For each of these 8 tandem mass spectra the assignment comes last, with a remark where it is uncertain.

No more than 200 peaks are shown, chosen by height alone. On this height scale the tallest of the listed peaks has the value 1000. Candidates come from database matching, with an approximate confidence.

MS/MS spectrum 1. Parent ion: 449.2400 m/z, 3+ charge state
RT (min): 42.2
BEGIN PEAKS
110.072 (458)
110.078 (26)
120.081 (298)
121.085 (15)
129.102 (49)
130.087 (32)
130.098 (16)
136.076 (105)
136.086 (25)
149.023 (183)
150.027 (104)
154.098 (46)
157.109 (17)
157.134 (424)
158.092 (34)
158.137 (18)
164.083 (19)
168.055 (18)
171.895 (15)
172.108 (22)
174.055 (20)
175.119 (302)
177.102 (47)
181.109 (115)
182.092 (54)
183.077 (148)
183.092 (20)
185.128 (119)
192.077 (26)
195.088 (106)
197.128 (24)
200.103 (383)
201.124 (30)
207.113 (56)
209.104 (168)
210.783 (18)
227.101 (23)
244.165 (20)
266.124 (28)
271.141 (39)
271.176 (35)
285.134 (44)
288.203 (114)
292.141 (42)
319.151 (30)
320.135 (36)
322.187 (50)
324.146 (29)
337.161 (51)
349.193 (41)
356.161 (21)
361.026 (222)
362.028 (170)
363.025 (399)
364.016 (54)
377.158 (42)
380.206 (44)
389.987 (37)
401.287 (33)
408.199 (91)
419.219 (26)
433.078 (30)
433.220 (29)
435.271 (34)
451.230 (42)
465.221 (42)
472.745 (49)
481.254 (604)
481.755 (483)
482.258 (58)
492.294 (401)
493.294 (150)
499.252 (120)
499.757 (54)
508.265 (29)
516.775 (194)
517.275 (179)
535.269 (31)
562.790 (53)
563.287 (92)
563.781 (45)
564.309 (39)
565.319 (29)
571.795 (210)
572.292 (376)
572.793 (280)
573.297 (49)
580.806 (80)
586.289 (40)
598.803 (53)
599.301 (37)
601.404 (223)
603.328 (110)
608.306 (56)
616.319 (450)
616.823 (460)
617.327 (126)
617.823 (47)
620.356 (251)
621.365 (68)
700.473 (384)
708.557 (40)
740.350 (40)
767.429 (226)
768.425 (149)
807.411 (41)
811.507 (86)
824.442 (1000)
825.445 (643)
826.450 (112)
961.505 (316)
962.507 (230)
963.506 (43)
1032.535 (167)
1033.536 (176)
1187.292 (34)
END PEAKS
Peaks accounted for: y1 = 175.119; y2 = 288.203; y3 = 435.271; y4 = 492.294; y5 = 620.356; y6 = 767.429; y7 = 824.442; y8 = 961.505; y8++ = 481.254; y9 = 1032.535; y9++ = 516.775; y11++ = 616.823; b2 = 185.128; b11++ = 586.289; y1-H2O = 157.109; y1-NH3 = 158.092; y2-NH3 = 271.176; y5-NH3 = 603.328; y7-NH3 = 807.411; y8-NH3++ = 472.745; y9-NH3++ = 508.265; y11-NH3++ = 608.306; a2 = 157.134; int AH-CO = 181.109; int HG = 195.088; int AH = 209.104; int AHG = 266.124; immonium H = 110.072; immonium F = 120.081; immonium F M+1 = 121.085; a2 M+1 = 158.137; y8++ M+1 = 481.755; y8++ M+2 = 482.258; y4 M+1 = 493.294; y9++ M+1 = 517.275; y11++ M+1 = 617.327; y11++ M+2 = 617.823; y7 M+1 = 825.445; y7 M+2 = 826.450; y8 M+1 = 962.507; y8 M+2 = 963.506; y9 M+1 = 1033.536
Possible identities:
1. LAQ[+0.9840]AHGFQGFLR (prob. 0.50)
2. LAQAHGFQGFLR via the M+1 peak (prob. 0.45)
Deamidation and a 13C precursor both add about 1 Da.

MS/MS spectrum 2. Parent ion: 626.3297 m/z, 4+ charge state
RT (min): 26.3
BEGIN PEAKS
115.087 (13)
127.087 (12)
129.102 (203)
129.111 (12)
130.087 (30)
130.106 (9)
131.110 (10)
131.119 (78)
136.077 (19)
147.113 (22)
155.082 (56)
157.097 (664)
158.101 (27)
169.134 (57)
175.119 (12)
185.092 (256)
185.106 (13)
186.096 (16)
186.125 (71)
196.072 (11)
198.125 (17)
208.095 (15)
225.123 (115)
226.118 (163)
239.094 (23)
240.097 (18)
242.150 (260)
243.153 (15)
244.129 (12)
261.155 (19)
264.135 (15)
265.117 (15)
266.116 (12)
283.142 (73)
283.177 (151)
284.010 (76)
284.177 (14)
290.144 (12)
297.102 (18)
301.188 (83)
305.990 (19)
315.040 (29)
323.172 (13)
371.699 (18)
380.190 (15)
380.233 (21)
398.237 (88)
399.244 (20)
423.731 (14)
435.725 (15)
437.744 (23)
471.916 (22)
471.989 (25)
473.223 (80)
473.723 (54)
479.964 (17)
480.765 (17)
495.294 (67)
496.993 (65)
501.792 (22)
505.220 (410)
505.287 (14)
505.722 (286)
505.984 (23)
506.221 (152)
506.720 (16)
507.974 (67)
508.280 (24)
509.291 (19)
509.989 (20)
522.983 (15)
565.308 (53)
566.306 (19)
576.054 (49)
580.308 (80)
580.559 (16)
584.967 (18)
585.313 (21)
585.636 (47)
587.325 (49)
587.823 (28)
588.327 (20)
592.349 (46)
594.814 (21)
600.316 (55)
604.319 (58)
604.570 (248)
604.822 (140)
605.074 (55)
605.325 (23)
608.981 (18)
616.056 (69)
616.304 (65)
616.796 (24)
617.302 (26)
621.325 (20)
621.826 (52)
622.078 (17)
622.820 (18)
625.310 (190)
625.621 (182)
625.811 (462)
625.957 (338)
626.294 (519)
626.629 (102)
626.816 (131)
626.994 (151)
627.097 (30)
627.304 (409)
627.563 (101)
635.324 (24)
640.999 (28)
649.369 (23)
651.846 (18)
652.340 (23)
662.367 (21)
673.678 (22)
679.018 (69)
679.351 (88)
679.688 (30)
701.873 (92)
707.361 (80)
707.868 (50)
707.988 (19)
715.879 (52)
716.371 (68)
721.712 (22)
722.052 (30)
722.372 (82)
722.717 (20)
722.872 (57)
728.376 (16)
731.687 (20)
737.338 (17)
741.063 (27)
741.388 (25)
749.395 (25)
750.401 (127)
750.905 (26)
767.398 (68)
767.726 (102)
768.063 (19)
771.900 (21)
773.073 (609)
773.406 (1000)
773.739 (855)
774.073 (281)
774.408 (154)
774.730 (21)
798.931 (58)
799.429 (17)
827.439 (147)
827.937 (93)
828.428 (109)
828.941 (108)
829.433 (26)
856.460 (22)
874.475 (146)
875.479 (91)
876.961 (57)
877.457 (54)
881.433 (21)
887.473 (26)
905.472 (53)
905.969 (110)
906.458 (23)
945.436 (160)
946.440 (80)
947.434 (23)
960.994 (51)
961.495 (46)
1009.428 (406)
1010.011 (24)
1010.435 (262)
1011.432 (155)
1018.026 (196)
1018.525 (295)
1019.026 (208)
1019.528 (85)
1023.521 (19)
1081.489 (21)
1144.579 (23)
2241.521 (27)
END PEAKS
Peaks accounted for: y1 = 147.113; y3 = 301.188; y4 = 398.237; y5 = 495.294; y6 = 592.349; y7 = 649.369; y9 = 874.475; y9++ = 437.744; y10++ = 501.792; y12++ = 587.325; y13++ = 651.846; y14++ = 715.879; y16++ = 828.428; y17++ = 876.961; y17+++ = 584.967; y18++ = 905.472; y20++ = 1018.026; y20+++ = 679.018; y21+++ = 721.712; y23+++ = 773.073; y24++++ = 604.319; b2 = 185.092; b8 = 749.395; b9++ = 423.731; b12++ = 600.316; y1-H2O = 129.102; y1-NH3 = 130.087; y2-H2O = 186.125; y3-H2O = 283.177; y4-H2O = 380.233; y14-NH3++ = 707.361; y19-NH3++ = 960.994; b3-H2O = 264.135; a2 = 157.097; p-NH3++++ = 621.826; int PQG = 283.142; int PPQ = 323.172; int PGKPQG = 565.308; y1-H2O M+1 = 130.106; a2 M+1 = 158.101; b2 M+1 = 186.096; y4 M+1 = 399.244; int PGKPQG M+1 = 566.306; y12++ M+1 = 587.823; y12++ M+2 = 588.327; y24++++ M+1 = 604.570; y24++++ M+2 = 604.822; y24++++ M+3 = 605.074; p-NH3++++ M+1 = 622.078; y20+++ M+1 = 679.351; y20+++ M+2 = 679.688; y14-NH3++ M+1 = 707.868; y21+++ M+1 = 722.052; b8 M+1 = 750.401; y23+++ M+1 = 773.406; y23+++ M+2 = 773.739; y23+++ M+3 = 774.073; y9 M+1 = 875.479; y17++ M+1 = 877.457; y18++ M+1 = 905.969; y19-NH3++ M+1 = 961.495; y20++ M+1 = 1018.525; y20++ M+2 = 1019.026; y20++ M+3 = 1019.528
Possible identities:
1. SPPGKPQGPPQQEGNKPQGPPPPGK via the M+1 peak (prob. 0.90)
PTMs: none | Explained intensity: 48% | Cleavages seen: 18 of 24

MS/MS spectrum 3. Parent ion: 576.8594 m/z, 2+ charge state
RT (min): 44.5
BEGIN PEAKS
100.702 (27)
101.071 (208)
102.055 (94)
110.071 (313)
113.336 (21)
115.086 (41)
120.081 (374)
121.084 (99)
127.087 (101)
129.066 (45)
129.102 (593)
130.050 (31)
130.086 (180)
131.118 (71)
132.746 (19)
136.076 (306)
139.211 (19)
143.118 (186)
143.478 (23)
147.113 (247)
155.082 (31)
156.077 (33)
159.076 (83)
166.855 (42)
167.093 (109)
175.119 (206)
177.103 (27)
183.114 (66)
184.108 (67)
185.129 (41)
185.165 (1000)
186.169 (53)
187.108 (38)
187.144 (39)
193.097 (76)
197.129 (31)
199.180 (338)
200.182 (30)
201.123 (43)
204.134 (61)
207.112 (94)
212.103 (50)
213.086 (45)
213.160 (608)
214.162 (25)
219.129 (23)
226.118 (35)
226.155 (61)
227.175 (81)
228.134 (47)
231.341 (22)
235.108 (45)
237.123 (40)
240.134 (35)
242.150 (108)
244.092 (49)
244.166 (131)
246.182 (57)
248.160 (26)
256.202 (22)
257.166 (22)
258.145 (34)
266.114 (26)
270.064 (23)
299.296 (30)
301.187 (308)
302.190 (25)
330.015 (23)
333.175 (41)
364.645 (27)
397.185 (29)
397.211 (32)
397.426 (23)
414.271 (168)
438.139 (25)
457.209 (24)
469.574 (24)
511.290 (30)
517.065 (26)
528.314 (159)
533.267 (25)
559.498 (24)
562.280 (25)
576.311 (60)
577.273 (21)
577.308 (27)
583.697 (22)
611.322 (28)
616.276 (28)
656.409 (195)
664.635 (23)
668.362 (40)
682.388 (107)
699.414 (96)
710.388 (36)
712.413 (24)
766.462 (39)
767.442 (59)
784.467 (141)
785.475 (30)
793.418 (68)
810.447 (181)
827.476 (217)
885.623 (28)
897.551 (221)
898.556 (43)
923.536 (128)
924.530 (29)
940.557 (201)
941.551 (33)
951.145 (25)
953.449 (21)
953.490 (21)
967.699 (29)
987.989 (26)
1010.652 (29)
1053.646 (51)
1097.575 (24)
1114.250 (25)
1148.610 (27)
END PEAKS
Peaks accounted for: y1 = 147.113; y2 = 244.166; y3 = 301.187; y4 = 414.271; y5 = 528.314; y6 = 656.409; y7 = 784.467; y8 = 897.551; y1-H2O = 129.102; y1-NH3 = 130.086; y2-H2O = 226.155; y5-NH3 = 511.290; y7-NH3 = 767.442; a1 = 115.086; immonium Q = 101.071; y3 M+1 = 302.190; y7 M+1 = 785.475; y8 M+1 = 898.556
Possible identities:
1. [+43.0058]-VLIQKNLGPK (prob. 0.50)
2. VLIQK[+43.0058]NLGPK (prob. 0.50)
The peaks do not settle the modification site.

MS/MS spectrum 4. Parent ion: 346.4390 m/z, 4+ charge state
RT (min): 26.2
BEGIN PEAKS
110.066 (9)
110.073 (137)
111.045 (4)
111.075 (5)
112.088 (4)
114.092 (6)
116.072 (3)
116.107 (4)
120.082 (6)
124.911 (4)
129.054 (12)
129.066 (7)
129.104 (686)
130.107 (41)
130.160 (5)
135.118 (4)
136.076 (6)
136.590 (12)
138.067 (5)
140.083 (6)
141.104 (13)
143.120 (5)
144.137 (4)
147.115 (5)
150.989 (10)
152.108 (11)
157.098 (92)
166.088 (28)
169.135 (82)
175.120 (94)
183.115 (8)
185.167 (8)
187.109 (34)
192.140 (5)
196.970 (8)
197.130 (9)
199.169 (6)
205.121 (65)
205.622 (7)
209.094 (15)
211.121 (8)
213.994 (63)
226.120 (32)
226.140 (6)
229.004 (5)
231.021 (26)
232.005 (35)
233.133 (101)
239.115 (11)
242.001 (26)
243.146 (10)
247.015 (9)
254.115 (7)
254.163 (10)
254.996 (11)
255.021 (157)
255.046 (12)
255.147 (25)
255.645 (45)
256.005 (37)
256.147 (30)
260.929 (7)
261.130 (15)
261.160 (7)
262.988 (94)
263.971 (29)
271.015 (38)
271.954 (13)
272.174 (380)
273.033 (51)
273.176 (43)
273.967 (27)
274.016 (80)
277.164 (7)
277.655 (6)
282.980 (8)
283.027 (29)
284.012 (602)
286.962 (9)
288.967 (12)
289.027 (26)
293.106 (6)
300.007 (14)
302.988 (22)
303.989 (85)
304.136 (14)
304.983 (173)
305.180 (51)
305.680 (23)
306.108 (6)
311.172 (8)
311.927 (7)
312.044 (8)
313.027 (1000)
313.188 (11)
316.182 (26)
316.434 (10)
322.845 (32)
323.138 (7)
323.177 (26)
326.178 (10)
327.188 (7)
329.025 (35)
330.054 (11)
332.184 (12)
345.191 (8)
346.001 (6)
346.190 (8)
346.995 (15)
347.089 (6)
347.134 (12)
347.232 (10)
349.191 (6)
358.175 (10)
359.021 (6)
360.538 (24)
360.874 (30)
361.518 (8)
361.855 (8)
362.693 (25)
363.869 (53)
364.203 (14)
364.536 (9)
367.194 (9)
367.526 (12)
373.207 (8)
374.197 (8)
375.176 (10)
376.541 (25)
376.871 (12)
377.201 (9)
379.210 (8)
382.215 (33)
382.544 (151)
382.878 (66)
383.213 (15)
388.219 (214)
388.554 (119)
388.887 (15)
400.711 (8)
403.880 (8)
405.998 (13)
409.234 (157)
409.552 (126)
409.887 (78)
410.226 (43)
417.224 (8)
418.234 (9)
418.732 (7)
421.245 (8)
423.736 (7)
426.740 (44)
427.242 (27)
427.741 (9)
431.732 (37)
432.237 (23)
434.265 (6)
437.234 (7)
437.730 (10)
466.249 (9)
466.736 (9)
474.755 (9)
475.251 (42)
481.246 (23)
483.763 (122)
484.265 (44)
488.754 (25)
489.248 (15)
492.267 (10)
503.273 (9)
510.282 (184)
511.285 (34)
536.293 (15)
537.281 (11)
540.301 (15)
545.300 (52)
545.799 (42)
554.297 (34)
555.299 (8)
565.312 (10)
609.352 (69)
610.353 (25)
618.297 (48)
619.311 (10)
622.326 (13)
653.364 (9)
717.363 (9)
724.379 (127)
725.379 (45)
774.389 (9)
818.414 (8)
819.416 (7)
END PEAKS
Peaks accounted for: y1 = 175.120; y2 = 272.174; y2++ = 136.590; y3 = 409.234; y3++ = 205.121; y4 = 510.282; y4++ = 255.645; y5 = 609.352; y5++ = 305.180; y6 = 724.379; y6++ = 362.693; y7++ = 426.740; y8++ = 483.763; y8+++ = 322.845; y9++ = 540.301; y9+++ = 360.538; y10+++ = 409.552; y11++++ = 332.184; b2 = 157.098; b3 = 304.136; b4 = 417.224; b7 = 774.389; b8++ = 437.234; y2-H2O = 254.163; y2-NH3 = 255.147; y4-H2O = 492.267; y8-H2O++ = 474.755; y8-NH3++ = 475.251; a2 = 129.104; int NKD = 358.175; int M[+15.9949]INK = 503.273; immonium H = 110.073; immonium R-NH3 = 112.088; immonium H M+1 = 111.075; a2 M+1 = 130.107; y3++ M+1 = 205.622; y4++ M+1 = 256.147; y2 M+1 = 273.176; y5++ M+1 = 305.680; y8+++ M+1 = 323.177; y9+++ M+1 = 360.874; y10+++ M+1 = 409.887; y7++ M+1 = 427.242; y7++ M+2 = 427.741; y8++ M+1 = 484.265; y4 M+1 = 511.285; y5 M+1 = 610.353; y6 M+1 = 725.379
Possible identities:
1. GVM[+15.9949]INKDVTHPR (prob. 0.99)
PTMs: oxidation on M3 | Precursor error: +9.6 ppm | Explained intensity: 39% | Cleavages seen: 11 of 11

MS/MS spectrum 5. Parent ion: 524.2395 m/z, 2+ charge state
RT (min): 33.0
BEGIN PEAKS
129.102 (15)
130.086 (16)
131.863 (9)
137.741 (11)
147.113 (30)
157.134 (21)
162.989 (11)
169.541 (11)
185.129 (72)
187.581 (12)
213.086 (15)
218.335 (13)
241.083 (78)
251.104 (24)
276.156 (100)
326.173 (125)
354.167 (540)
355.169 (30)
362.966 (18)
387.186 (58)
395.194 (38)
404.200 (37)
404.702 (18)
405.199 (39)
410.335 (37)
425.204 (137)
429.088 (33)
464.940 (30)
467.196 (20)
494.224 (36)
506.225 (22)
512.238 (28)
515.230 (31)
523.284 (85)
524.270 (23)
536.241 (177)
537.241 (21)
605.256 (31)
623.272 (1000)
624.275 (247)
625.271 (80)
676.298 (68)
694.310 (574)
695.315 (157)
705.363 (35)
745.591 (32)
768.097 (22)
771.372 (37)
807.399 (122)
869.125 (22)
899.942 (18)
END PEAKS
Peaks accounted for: y1 = 147.113; y2 = 276.156; y3 = 405.199; y4 = 536.241; y5 = 623.272; y6 = 694.310; y7 = 807.399; y7++ = 404.200; b2 = 241.083; b3 = 354.167; b4 = 425.204; b5 = 512.238; y1-H2O = 129.102; y1-NH3 = 130.086; y3-H2O = 387.186; y5-H2O = 605.256; y6-H2O = 676.298; y7-H2O++ = 395.194; b5-H2O = 494.224; a2 = 213.086; a3 = 326.173; p-H2O++ = 515.230; int LA-CO = 157.134; int LA = 185.129; b3 M+1 = 355.169; y7++ M+1 = 404.702; y4 M+1 = 537.241; y5 M+1 = 624.275; y6 M+1 = 695.315
Possible identities:
1. [-17.0265]-QELASMEEK (prob. 0.99)
PTMs: cyclisation to pyroglutamate on the N-terminus | Precursor error: +5.2 ppm | Explained intensity: 86% | Cleavages seen: 7 of 8

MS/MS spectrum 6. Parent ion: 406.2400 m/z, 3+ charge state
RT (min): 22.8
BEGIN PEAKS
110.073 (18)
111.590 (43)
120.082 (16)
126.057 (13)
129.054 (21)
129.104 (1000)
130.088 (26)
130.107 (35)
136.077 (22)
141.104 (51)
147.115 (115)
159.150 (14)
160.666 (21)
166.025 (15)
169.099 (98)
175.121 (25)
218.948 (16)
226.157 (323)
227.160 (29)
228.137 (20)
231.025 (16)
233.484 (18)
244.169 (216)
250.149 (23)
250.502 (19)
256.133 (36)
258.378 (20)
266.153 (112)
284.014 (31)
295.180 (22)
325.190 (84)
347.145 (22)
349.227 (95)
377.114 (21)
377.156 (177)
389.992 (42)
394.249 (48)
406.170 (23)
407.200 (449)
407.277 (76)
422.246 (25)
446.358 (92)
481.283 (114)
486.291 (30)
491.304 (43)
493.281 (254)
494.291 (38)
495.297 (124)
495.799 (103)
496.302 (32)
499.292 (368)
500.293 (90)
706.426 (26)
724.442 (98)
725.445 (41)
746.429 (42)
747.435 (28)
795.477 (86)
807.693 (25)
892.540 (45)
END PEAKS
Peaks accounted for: y1 = 147.115; y2 = 244.169; y5 = 499.292; y5++ = 250.149; y7 = 724.442; y8 = 795.477; y9 = 892.540; y10++ = 495.297; b2 = 228.137; b3 = 325.190; b4 = 422.246; b5 = 493.281; y1-H2O = 129.104; y1-NH3 = 130.088; y2-H2O = 226.157; y5-H2O = 481.283; y7-H2O = 706.426; y10-H2O++ = 486.291; a4 = 394.249; int PAS = 256.133; int PPA = 266.153; int PPAPK = 491.304; y1-H2O M+1 = 130.107; y2-H2O M+1 = 227.160; y10++ M+1 = 495.799; y10++ M+2 = 496.302; y5 M+1 = 500.293; y7 M+1 = 725.445
Possible identities:
1. [+42.0106]-GKPPAPKPASPK (prob. 0.99)
PTMs: acetylation on the N-terminus | Precursor error: +0.5 ppm | Explained intensity: 69% | Cleavages seen: 7 of 11

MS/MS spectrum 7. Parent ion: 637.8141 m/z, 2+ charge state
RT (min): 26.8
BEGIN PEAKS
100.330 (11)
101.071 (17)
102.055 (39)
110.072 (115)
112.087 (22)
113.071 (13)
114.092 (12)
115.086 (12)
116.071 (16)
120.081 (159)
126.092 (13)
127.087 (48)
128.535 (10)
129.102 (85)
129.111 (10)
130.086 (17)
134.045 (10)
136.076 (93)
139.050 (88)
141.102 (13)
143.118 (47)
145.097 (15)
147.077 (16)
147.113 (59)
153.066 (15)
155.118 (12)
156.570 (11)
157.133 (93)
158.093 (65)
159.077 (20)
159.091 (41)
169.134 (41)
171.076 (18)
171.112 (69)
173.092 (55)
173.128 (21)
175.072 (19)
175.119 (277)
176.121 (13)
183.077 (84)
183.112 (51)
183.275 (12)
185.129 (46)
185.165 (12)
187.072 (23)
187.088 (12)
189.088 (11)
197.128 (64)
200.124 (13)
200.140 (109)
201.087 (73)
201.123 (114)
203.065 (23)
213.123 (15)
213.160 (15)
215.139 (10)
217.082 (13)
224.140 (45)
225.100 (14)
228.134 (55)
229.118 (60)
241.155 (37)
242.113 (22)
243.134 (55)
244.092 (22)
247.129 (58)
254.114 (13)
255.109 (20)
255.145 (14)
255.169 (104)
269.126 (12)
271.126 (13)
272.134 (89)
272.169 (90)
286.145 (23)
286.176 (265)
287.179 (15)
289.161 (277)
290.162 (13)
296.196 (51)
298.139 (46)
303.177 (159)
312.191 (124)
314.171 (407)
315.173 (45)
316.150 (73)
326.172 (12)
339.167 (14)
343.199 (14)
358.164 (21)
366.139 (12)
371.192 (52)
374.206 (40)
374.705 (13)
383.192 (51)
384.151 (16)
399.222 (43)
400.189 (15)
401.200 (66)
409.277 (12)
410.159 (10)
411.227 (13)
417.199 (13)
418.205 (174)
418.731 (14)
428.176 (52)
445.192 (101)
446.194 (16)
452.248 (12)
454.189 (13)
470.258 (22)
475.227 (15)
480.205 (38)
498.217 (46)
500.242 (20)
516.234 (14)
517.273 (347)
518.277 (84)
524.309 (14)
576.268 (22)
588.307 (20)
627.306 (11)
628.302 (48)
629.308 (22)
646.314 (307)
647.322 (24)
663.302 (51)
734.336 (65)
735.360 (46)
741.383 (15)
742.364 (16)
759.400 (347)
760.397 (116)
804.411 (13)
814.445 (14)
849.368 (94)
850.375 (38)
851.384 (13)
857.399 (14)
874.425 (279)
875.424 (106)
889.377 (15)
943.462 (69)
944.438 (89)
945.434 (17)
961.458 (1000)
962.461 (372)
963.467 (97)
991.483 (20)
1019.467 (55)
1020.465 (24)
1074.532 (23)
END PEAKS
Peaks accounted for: y1 = 175.119; y2 = 289.161; y3 = 418.205; y4 = 517.273; y5 = 646.314; y6 = 759.400; y7 = 874.425; y8 = 961.458; y9 = 1074.532; b2 = 201.087; b3 = 314.171; b4 = 401.200; b5 = 516.234; y1-NH3 = 158.093; y2-NH3 = 272.134; y4-NH3 = 500.242; y5-H2O = 628.302; y6-H2O = 741.383; y7-NH3 = 857.399; y8-NH3 = 944.438; b2-H2O = 183.077; b4-H2O = 383.192; b5-H2O = 498.217; a1 = 102.055; a2 = 173.092; a3 = 286.176; int AI-CO = 157.133; int IS-CO = 173.128; int SD-CO = 175.072; int IS-H2O = 183.112; int AI = 185.129; int IS = 201.123; int SD = 203.065; int IE-CO = 215.139; int DI = 229.118; int IE = 243.134; int EN = 244.092; int ISD-H2O = 298.139; int ISD = 316.150; int SDIE = 445.192; immonium R-NH3 = 112.087; y1 M+1 = 176.121; a3 M+1 = 287.179; y2 M+1 = 290.162; b3 M+1 = 315.173; int SDIE M+1 = 446.194; y4 M+1 = 518.277; y5-H2O M+1 = 629.308; y5 M+1 = 647.322; y6 M+1 = 760.397; y7 M+1 = 875.424; y8-NH3 M+1 = 945.434; y8 M+1 = 962.461; y8 M+2 = 963.467
Possible identities:
1. [+42.0106]-SAISDIEVENR (prob. 0.99)
PTMs: acetylation on the N-terminus | Precursor error: -1.1 ppm | Explained intensity: 65% | Cleavages seen: 9 of 10

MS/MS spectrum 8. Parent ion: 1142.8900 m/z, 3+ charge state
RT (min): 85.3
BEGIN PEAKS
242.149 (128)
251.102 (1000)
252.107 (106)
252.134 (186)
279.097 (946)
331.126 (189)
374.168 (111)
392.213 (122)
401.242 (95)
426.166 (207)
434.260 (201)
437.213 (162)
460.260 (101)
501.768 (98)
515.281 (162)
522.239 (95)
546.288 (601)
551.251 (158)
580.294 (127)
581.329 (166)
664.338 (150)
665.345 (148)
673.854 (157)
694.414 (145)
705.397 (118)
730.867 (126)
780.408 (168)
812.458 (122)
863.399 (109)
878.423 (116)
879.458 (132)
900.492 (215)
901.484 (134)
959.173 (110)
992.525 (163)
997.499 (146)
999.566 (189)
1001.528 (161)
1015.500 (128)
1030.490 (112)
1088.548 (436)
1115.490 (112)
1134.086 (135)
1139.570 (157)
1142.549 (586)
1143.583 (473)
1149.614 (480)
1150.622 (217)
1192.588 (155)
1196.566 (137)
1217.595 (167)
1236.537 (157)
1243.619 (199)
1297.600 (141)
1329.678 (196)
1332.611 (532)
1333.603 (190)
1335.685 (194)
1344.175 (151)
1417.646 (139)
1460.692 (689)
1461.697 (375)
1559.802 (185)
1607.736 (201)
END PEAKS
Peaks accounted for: y4 = 434.260; y5 = 581.329; y6 = 694.414; y8 = 1001.528; y9 = 1088.548; y10 = 1217.595; y11 = 1332.611; y12 = 1460.692; y13 = 1607.736; b13++ = 673.854; b9-NH3 = 900.492; b10-NH3 = 999.566; b13-NH3 = 1329.678; b14-NH3++ = 730.867; b15-NH3 = 1559.802; b15-NH3++ = 780.408; p+++ = 1142.549; int SDQ = 331.126; y11 M+1 = 1333.603; y12 M+1 = 1461.697
Possible identities:
1. QGPTGIHILVSDQMVQNFQDESC[+57.0215]FLFSTVK via the M+1 peak (prob. 0.90)
PTMs: carbamidomethylation on C23 | Explained intensity: 37% | Cleavages seen: 10 of 29

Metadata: Material from Homo sapiens was analysed. Enzyme used for proteolysis: trypsin. Precursors were fragmented using HCD.